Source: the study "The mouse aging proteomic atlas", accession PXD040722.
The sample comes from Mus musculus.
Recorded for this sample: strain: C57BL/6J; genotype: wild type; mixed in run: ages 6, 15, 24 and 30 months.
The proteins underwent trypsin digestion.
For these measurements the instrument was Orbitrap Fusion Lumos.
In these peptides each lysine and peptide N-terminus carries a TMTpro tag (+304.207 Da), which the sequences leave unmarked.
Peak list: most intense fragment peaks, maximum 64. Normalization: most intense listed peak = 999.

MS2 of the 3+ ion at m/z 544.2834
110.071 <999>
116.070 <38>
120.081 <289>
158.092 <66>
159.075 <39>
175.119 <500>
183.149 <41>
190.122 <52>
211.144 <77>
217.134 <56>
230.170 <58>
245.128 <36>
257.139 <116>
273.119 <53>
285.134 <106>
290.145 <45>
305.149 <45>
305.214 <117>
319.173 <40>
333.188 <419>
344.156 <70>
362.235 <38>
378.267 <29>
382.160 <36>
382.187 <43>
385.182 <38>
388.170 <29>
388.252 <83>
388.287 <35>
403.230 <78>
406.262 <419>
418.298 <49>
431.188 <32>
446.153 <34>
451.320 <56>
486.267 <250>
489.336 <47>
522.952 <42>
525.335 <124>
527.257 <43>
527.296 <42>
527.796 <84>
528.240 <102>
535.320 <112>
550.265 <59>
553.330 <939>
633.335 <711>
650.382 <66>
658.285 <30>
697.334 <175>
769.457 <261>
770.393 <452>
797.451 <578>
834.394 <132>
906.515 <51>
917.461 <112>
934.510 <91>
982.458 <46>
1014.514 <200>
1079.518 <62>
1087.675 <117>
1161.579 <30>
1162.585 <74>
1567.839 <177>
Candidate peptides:
#1 TFPFHFM(ox)LDR: 0.99
Modified residues: oxidation on M7
Theoretical neutral mass: 1629.8298 Da
Error: -0.9 ppm
Intensity explained: 77%
Bond coverage: 9 of 9
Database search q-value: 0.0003
Protein: Guanylate cyclase soluble subunit alpha-1 (Gucy1a1, Q9ERL9)
Taxon: Mus musculus
Order not fixed by the main ion series: none
Ion assignments: 110.071 is imm. H, 120.081 is imm. F, 158.092 is y1-NH3, 175.119 is y1, 217.134 is internal-FP-CO, 245.128 is internal-FP, 257.139 is internal-FH-CO, 273.119 is y2-NH3, 285.134 is internal-FH, 290.145 is y2, 305.214 is whole tag, 378.267 is a1, 382.187 is internal-PFH, 403.230 is y3, 406.262 is b1, 486.267 is y4-CH4SO, 522.952 is p-CH4SO^3, 525.335 is a2, 535.320 is b2-H2O, 550.265 is y4, 553.330 is b2, 633.335 is y5-CH4SO, 650.382 is b3, 697.334 is y5, 769.457 is a4, 770.393 is y6-CH4SO, 797.451 is b4, 834.394 is y6, 906.515 is a5, 917.461 is y7-CH4SO, 934.510 is b5, 1014.514 is y8-CH4SO, 1161.579 is y9-CH4SO